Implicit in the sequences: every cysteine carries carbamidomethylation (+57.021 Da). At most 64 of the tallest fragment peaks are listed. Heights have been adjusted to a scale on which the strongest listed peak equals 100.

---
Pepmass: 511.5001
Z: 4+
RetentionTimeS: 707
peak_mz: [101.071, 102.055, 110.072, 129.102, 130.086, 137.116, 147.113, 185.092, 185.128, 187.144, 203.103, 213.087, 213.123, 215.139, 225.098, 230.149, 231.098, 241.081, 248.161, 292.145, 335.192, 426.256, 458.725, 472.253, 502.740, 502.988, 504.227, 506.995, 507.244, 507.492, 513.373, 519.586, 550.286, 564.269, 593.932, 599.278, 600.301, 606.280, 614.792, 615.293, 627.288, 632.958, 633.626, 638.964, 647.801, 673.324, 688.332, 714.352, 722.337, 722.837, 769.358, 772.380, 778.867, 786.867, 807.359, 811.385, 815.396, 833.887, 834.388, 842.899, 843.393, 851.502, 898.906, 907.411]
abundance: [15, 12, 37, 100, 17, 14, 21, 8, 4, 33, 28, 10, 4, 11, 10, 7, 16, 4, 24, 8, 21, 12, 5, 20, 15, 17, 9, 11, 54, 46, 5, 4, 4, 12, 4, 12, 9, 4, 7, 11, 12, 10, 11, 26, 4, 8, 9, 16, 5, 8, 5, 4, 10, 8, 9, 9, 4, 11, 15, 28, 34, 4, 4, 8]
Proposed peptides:
#1 KTEEERPQETTNQHSTK - 0.99
Modifications: none; Formula: C82H135N27O34; Theoretical neutral mass: 2041.9665 Da; Error: +2.4 ppm; Explained intensity: 77%; Backbone bonds with an ion: 11 of 16; Protein: Pre-mRNA cleavage complex 2 protein Pcf11 (PCF11, O94913); Location: 560-576; Taxon: Homo sapiens; Precursor neutral mass: 2041.971 Da
Annotation:
m/z 101.071: immonium Q
m/z 102.055: immonium E
m/z 110.072: immonium H
m/z 129.102: y1-18
m/z 130.086: y1-17
m/z 147.113: y1
m/z 185.092: TT-18 internal
m/z 203.103: TT internal
m/z 213.087: TE-18 internal
m/z 213.123: b2-17
m/z 225.098: HS internal
m/z 230.149: b2
m/z 231.098: TE internal
m/z 248.161: y2
m/z 292.145: y5-17^2+
m/z 335.192: y3
m/z 458.725: y8^2+
m/z 472.253: y4
m/z 506.995: parent-18^4+
m/z 507.244: parent-17^4+
m/z 507.492: parent-17^4+ isotope
m/z 564.269: b9^2+
m/z 599.278: b15^3+
m/z 600.301: y5
m/z 606.280: b10-17^2+
m/z 614.792: b10^2+
m/z 615.293: b10^2+ isotope
m/z 627.288: y11-17^2+
m/z 632.958: b16^3+
m/z 638.964: y16^3+
m/z 714.352: y6
m/z 722.337: b12^2+
m/z 722.837: b12^2+ isotope
m/z 769.358: y13-18^2+
m/z 815.396: y7
m/z 833.887: y14-18^2+
m/z 834.388: y14-17^2+
m/z 842.899: y14^2+
m/z 843.393: y14^2+ isotope
m/z 898.906: y15-17^2+
m/z 907.411: y15^2+

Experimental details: Biological source: Homo sapiens. Sample details: extract: whole proteome; method: triplex SILAC (light/medium/heavy), basic reversed-phase fractionation, Q Exactive; silac mix: light lenalidomide 1 uM, medium lenalidomide 10 uM, heavy DMSO; fraction: 04. Digestion of the proteins employed trypsin. Fragmented by HCD.